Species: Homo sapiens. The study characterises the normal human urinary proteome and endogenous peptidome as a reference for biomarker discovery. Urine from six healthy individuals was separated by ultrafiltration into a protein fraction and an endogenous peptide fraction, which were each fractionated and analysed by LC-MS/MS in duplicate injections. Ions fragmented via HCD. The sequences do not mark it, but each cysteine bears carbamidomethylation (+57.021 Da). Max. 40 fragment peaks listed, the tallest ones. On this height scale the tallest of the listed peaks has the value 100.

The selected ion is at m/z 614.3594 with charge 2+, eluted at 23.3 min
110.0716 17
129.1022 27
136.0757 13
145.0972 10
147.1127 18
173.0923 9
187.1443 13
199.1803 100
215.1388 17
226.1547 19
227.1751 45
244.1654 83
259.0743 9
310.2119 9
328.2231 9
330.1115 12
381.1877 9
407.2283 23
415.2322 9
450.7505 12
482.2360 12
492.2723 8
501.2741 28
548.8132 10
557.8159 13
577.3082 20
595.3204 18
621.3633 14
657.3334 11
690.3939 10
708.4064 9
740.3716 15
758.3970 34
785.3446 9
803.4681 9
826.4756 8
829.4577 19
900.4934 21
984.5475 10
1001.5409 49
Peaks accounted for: 147.11: y1, 244.17: y2, 407.23: y3, 621.36: y5, 829.46: y7, 415.23: y7²⁺, 900.49: y8, 450.75: y8²⁺, 1001.54: y9, 501.27: y9²⁺, 557.82: y10²⁺, 227.18: b2, 328.22: b3, 708.41: b7, 984.55: b9, 129.10: y1-H2O, 226.15: y2-H2O, 492.27: y9-H2O²⁺, 548.81: y10-H2O²⁺, 310.21: b3-H2O, 690.39: b7-H2O, 199.18: a2, 145.10: int TA-CO, 173.09: int TA, 187.14: int LT-CO, 215.14: int LT, 381.19: int TAAH, 110.07: H immonium, 136.08: Y immonium
Best hit: ILTAAHTLYPK - weak; or ILTAAHTIYPK - weak
The sequence fits with Ile and with Leu.
Precursor neutral mass: 1226.704 Da